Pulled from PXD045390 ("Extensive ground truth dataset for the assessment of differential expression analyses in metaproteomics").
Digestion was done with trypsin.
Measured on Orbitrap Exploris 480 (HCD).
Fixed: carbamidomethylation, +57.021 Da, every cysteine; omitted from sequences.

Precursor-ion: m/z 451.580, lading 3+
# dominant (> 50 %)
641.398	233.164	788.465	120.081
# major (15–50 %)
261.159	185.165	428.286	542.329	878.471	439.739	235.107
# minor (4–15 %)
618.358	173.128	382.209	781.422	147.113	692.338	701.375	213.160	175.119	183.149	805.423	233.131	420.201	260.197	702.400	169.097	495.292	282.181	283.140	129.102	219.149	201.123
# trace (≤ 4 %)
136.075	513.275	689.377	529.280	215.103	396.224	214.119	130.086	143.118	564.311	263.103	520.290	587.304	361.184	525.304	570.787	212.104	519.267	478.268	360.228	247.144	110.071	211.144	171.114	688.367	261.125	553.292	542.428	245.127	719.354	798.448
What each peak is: immonium F 120.081, a2 185.165, y7 878.471, y7(2+) 439.739, y5 618.358, y6-18(2+) 382.209, y6 781.422, b2 213.160, y1 175.119, immonium Y 136.075, y8(2+) 513.275, y9(2+) 570.787
Putative IDs:
1. IVDFPYSEVKR (99%)
PTMs: none | Chemical formula: C63H97N15O18 | Bond coverage: 6 of 10 | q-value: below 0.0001 | Measured neutral mass: 1351.718 Da